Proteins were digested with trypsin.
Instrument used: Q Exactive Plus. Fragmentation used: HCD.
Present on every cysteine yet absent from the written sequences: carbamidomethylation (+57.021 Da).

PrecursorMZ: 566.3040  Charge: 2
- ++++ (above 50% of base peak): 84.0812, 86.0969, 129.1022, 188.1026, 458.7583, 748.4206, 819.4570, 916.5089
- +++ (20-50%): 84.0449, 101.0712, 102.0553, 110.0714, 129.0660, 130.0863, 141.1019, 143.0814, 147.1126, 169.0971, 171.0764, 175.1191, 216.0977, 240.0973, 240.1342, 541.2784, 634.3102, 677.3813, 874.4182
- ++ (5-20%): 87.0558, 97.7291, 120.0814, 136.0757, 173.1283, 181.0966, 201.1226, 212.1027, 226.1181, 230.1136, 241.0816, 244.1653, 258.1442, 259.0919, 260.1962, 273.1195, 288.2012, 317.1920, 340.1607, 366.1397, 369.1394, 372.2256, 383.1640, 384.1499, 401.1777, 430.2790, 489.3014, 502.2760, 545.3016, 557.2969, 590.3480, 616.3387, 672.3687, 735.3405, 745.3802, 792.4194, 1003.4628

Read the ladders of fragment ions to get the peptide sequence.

Converting the precursor at m/z 566.3040 (2+) to neutral mass gives 1130.593 Da.

y ladder (C-terminus first), start = water + proton (19.018):
y1 147.1126: +128.0948 = K
y2 260.1962: +113.0836 = L/I
y4 489.3014: +229.1052 = a gap (could be Q + T, in either order)
y5 590.3480: +101.0466 = T
y6 677.3813: +87.0333 = S
y7 748.4206: +71.0393 = A
y8 819.4570: +71.0364 = A
y9 916.5089: +97.0519 = P
Last y -> MH+ (whole peptide): 215.09 = a gap (could be N + T, or Q + S, in either order)

Combined: [215.09]PAAST[229.1052]LK. These steps give only the mass of each gap. Any L could be I.

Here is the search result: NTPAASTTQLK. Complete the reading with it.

NT accounts for the 215.09 gap (calc. 215.091).
TQ accounts for the 229.1052 gap (calc. 229.106).
The whole peptide comes to 1130.593 Da, against 1130.593 measured.

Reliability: 0.99
Annotation: 147.1126 (y1) | 260.1962 (y2) | 489.3014 (y4) | 590.3480 (y5) | 677.3813 (y6) | 748.4206 (y7) | 819.4570 (y8) | 916.5089 (y9) | 458.7583 (y9++) | 216.0977 (b2) | 129.1022 (y1-H2O) | 130.0863 (y1-NH3) | 87.0558 (a1) | 188.1026 (a2) | 557.2969 (prec-H2O++) | 212.1027 (internal-AAS-H2O) | 230.1136 (internal-AAS) | 240.1342 (internal-PAA) | 84.0449 (immonium Q-NH3) | 84.0812 (immonium K-NH3) | 86.0969 (immonium L/I) | 101.0712 (immonium Q)
Probable co-eluting peptide: EQEEADIAAR (2+, m/z 566.27): 175.1191 (y1) | 317.1920 (y3) | 430.2790 (y4) | 545.3016 (y5) | 616.3387 (y6) | 745.3802 (y7)